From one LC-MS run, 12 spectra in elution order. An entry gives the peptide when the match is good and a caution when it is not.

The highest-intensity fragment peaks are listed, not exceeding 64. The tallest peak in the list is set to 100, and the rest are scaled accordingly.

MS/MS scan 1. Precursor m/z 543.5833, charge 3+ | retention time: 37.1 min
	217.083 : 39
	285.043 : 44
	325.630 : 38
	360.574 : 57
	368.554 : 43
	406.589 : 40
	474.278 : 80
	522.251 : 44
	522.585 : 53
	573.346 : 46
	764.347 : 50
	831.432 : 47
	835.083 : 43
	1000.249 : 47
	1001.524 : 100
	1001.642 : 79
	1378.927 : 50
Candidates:
1. TDDRYM[Oxidation]EEVNKGR: 90%
Ions assigned: b2 = 217.083, y4 = 474.278, prec-CH4SO^3 = 522.251, prec-CH4SO^3 M+1 = 522.585, y5 = 573.346, y12^2 = 764.347, y7 = 831.432

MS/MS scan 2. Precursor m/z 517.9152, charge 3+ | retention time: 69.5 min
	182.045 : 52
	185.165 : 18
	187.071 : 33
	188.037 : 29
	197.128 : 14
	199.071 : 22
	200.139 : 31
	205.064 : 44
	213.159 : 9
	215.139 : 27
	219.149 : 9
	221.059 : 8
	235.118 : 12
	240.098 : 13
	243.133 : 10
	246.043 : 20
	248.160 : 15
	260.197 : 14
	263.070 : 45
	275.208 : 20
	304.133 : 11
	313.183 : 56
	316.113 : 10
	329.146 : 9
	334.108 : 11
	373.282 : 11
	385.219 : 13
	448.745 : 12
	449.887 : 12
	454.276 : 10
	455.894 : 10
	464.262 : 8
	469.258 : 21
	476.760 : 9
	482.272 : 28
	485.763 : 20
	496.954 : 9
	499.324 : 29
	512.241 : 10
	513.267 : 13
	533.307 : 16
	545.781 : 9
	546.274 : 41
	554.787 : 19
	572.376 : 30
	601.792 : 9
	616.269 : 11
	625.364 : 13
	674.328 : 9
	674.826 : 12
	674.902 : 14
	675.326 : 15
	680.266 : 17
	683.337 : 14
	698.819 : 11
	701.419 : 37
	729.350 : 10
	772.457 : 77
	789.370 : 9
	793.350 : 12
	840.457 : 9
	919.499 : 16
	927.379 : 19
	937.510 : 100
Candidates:
1. GEEQPDRDFFRR: 90%
Ions assigned: b2 = 187.071, y4^2 = 313.183, b3 = 316.113, y6^2 = 448.745, y10^3 = 455.894, prec-NH3^3 = 512.241, y8-H2O^2 = 545.781, y8-NH3^2 = 546.274, y8^2 = 554.787, y4 = 625.364, y10-H2O^2 = 674.328, y10-NH3^2 = 674.826, y10-NH3^2 M+1 = 675.326, y10^2 = 683.337, b8 = 927.379
Probable second peptide in the scan: DM[Oxidation]AEAQLLK (2+), giving y2 = 260.197, b2 = 263.070, b3 = 334.108, y3 = 373.282, y5 = 572.376, y6 = 701.419, y7 = 772.457

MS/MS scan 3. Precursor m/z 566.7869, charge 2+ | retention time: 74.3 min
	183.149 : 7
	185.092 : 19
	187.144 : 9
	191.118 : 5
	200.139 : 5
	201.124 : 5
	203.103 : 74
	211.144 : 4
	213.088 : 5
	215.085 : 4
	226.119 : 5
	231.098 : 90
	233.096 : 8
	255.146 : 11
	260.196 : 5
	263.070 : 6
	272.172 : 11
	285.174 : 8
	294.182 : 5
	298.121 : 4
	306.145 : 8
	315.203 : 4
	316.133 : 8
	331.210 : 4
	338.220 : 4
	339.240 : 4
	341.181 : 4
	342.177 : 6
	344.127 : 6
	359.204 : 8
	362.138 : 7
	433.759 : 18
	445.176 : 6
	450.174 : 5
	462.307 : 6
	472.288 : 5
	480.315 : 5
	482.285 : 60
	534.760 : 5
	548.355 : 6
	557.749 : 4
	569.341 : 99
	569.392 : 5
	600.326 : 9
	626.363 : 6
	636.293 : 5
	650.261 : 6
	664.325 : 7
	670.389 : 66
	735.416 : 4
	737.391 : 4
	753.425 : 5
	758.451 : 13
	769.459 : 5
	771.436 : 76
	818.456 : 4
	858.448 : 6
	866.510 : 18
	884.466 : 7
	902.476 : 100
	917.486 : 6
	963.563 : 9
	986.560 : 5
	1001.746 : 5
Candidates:
1. TEMTTPLSPR: 99%
Ions assigned: int(PL-CO) = 183.149, int(SP) = 185.092, int(LS) = 201.124, a2 = 203.103, int(PL) = 211.144, b2-H2O = 213.088, int(MT-H2O) = 215.085, b2 = 231.098, int(MT) = 233.096, y2-NH3 = 255.146, y2 = 272.172, y5^2 = 285.174, y3-NH3 = 342.177, b3-H2O = 344.127, y3 = 359.204, b3 = 362.138, b4-H2O = 445.176, y4 = 472.288, y5 = 569.341, y6 = 670.389, y7-H2O = 753.425, y7 = 771.436, y8-H2O = 884.466, y8 = 902.476

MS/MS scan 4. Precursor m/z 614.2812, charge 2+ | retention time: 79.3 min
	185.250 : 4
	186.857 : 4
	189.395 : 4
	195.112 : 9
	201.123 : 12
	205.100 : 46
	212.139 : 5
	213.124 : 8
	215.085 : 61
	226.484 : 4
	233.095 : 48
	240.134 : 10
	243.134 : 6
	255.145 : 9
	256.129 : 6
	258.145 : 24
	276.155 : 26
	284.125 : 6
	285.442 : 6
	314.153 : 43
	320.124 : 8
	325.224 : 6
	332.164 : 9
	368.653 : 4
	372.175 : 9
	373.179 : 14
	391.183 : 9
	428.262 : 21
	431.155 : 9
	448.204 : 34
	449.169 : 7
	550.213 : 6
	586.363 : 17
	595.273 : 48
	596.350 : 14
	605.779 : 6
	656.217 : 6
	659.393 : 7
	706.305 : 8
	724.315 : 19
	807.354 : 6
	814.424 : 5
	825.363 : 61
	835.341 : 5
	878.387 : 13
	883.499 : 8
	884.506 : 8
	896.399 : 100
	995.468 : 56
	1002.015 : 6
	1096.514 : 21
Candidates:
1. MTVATEFGDEK: 99%
Ions assigned: int(TV) = 201.123, a2 = 205.100, b2-H2O = 215.085, b2 = 233.095, y2-H2O = 258.145, y2 = 276.155, b3-H2O = 314.153, int(FGD) = 320.124, b3 = 332.164, y3 = 391.183, y4 = 448.204, int(EFGD) = 449.169, y5 = 595.273, y6-H2O = 706.305, y6 = 724.315, y7-H2O = 807.354, y7 = 825.363, y8-H2O = 878.387, y8 = 896.399, y9 = 995.468, y10 = 1096.514

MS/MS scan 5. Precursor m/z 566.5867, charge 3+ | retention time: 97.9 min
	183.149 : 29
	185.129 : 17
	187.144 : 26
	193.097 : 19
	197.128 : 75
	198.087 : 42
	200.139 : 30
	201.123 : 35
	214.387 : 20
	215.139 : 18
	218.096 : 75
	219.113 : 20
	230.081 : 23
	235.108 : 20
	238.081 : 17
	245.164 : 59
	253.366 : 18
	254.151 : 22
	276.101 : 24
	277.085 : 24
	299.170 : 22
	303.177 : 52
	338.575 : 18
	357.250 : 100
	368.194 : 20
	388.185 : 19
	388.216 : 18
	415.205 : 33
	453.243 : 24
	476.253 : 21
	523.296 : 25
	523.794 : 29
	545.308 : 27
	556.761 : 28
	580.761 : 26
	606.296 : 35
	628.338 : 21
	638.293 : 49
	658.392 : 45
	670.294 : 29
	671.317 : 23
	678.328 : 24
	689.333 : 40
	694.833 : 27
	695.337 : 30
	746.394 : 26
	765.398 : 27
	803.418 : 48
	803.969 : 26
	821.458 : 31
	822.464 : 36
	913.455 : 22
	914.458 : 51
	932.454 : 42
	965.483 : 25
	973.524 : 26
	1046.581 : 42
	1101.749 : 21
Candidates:
1. NMIYM[Oxidation]AEHM[Oxidation]IEQR: 80%
2. NM[Oxidation]IYMAEHM[Oxidation]IEQR: 10%
Ions assigned for the first candidate: a2 = 218.096, y2 = 303.177, y6^2 = 415.205, y4 = 545.308, y5-CH4SO = 628.338, y10-CH4SO^2 = 638.293, y10^2 = 670.294, y6-CH4SO = 765.398, y8-CH4SO = 965.483

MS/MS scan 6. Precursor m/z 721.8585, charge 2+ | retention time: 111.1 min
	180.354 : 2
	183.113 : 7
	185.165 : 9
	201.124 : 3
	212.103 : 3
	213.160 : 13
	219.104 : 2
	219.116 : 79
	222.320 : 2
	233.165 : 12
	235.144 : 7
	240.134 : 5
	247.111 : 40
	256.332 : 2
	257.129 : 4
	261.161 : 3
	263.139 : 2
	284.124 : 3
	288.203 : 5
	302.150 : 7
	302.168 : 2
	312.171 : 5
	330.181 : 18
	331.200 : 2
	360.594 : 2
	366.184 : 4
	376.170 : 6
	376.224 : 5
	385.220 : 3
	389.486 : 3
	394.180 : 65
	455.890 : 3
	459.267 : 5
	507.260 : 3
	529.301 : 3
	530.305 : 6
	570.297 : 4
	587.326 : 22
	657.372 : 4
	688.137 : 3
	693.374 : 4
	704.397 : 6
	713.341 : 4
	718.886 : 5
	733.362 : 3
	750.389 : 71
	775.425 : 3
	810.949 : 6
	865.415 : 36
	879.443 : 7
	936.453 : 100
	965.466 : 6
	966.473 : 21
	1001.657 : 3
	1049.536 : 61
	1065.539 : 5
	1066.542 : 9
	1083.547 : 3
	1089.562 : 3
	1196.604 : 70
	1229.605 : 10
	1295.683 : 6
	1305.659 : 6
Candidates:
1. M[Oxidation]VFIADYGAGNLR: 99%
Ions assigned: b2-CH4SO = 183.113, a2 = 219.116, int(FI-CO) = 233.165, b2 = 247.111, int(FI) = 261.161, y2 = 288.203, b3-CH4SO = 330.181, a3 = 366.184, b3-H2O = 376.170, y3-NH3 = 385.220, b3 = 394.180, y4 = 459.267, b4 = 507.260, y5 = 530.305, y6-NH3 = 570.297, y6 = 587.326, prec-NH3^2 = 713.341, y7-NH3 = 733.362, y7 = 750.389, y8 = 865.415, y9 = 936.453, y10 = 1049.536, y11 = 1196.604, y12 = 1295.683

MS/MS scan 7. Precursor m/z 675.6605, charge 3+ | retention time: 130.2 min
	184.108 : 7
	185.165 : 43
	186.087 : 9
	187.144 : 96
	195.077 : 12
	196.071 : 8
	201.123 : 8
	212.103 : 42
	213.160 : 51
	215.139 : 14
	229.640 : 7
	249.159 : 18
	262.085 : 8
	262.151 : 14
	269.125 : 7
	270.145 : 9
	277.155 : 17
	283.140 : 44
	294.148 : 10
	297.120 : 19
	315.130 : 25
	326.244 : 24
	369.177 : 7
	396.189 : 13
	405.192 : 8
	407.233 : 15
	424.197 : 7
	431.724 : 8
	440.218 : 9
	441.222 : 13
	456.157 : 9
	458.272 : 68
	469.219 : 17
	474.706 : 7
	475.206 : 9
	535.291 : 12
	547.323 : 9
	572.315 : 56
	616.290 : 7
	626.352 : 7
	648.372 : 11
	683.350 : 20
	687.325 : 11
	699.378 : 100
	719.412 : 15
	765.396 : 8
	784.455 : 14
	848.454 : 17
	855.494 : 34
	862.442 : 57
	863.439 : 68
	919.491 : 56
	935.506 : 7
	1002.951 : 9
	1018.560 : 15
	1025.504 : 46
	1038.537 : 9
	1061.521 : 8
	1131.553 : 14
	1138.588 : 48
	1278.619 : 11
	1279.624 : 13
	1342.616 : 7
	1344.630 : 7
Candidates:
1. TLPNAWFANM[Oxidation]YQNPVSR: 90%
Ions assigned: a2 = 187.144, b2 = 215.139, y4^2 = 229.640, y2 = 262.151, int(PNA) = 283.140, int(AWF) = 405.192, y4 = 458.272, int(PNAW) = 469.219, y5 = 572.315, int(PNAWF) = 616.290, b6 = 683.350, int(PNAWFA) = 687.325, y7 = 863.439, y10-CH4SO = 1131.553, y11-CH4SO = 1278.619, y11-CH4SO M+1 = 1279.624, y11 = 1342.616
Probable second peptide in the scan: LVLYYPQEIGR (2+), giving b2 = 213.160, b3 = 326.244, y6 = 699.378, y7 = 862.442, y8 = 1025.504, y9 = 1138.588

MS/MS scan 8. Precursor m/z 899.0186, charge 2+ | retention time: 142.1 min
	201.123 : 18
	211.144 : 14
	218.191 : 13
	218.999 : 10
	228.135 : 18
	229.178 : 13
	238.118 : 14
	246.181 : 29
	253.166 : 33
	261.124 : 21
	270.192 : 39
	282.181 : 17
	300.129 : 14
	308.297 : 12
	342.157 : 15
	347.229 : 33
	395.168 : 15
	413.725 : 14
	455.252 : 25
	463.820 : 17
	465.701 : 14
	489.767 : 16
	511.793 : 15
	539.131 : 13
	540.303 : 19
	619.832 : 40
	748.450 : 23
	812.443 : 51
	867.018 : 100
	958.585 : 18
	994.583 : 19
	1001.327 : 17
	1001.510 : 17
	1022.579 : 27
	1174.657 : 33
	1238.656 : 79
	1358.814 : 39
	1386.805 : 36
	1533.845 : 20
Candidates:
1. LRPGM[Oxidation]QIPLSELVTVK: 90%
Ions assigned: y2 = 246.181, b2-NH3 = 253.166, b2 = 270.192, y3 = 347.229, b8^2 = 455.252, b9^2 = 511.793, int(PLSEL) = 540.303, b11^2 = 619.832, b7-CH4SO = 748.450, b7 = 812.443, prec-CH4SO^2 = 867.018, b9-CH4SO = 958.585, a9 = 994.583, b9 = 1022.579, b11-CH4SO = 1174.657, b11 = 1238.656, b13-CH4SO = 1386.805, b14-H2O = 1533.845

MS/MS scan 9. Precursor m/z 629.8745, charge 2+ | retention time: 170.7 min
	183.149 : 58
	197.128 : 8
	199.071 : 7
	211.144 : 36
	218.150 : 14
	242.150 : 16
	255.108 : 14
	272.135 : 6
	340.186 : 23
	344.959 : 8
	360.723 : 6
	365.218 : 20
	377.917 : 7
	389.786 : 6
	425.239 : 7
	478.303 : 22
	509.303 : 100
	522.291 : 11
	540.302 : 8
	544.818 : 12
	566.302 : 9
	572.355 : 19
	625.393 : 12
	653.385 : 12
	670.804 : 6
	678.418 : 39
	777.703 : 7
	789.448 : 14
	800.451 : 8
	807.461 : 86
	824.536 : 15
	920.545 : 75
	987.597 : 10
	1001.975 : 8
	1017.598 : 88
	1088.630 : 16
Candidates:
1. GIAPLESLLFAK: 99%
Ions assigned: int(PL-CO) = 183.149, int(PL) = 211.144, y2 = 218.150, b3 = 242.150, int(PLE) = 340.186, y3 = 365.218, y4 = 478.303, y9^2 = 509.303, int(PLESL) = 540.302, y10^2 = 544.818, int(PLESLL) = 653.385, y6 = 678.418, y7-H2O = 789.448, y7 = 807.461, y8 = 920.545, y9 = 1017.598, y10 = 1088.630

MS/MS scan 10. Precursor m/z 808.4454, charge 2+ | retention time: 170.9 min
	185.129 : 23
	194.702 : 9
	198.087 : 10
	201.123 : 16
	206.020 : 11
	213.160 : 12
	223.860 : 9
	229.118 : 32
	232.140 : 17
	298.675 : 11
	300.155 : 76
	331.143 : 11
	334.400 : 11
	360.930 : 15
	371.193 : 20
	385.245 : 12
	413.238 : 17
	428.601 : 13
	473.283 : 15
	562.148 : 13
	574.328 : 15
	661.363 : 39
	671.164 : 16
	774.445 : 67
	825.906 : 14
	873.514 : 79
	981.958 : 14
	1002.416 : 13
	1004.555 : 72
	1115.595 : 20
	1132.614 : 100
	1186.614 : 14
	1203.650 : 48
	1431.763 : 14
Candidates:
1. ALDLAQMVLSTQLGR: 99%
Ions assigned: b2 = 185.129, int(LS) = 201.123, int(VL) = 213.160, int(LD) = 229.118, y2 = 232.140, b3 = 300.155, int(AQM) = 331.143, a4 = 385.245, b4 = 413.238, y4 = 473.283, y5 = 574.328, y6 = 661.363, y7 = 774.445, y8 = 873.514, y9 = 1004.555, y10-NH3 = 1115.595, y10 = 1132.614, y11-NH3 = 1186.614, y11 = 1203.650, y13 = 1431.763

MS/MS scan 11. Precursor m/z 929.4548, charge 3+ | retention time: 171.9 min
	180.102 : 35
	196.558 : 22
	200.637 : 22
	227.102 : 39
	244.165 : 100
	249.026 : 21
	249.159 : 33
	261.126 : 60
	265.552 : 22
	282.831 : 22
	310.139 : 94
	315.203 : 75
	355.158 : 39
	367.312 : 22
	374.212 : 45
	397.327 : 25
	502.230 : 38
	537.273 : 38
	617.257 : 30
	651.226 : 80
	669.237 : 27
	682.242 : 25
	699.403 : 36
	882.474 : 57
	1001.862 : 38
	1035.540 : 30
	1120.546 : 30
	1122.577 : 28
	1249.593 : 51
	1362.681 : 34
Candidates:
1. IM[Oxidation]IYPEQFDSAIIEEEYADVVAPK: 90%
Ions assigned: y2 = 244.165, b2 = 261.126, y3 = 315.203, int(PEQ) = 355.158, b3 = 374.212, int(PEQF) = 502.230, b4 = 537.273, int(PEQFD) = 617.257, y7 = 699.403, y10 = 1120.546, y11 = 1249.593, y12 = 1362.681

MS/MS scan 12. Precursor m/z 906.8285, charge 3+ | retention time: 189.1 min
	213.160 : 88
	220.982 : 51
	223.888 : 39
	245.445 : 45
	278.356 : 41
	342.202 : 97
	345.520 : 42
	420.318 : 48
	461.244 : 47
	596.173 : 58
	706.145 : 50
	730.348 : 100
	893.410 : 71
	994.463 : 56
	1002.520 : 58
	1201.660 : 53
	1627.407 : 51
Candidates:
1. IVEIPPGPPVLSTIVAEIYGPDQASR: 60%
Ions assigned: b2 = 213.160, b3 = 342.202, y4 = 461.244, y7 = 730.348, y8 = 893.410

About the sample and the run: Taxon: Chlorobaculum tepidum TLS. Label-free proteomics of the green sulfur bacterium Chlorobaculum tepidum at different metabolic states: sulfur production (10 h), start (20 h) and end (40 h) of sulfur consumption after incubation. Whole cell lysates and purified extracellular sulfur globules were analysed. Sample conditions: material: whole cell lysate; time: 40 hours post incubation. Peptides were produced with trypsin as the protease. Peptides were fragmented with HCD.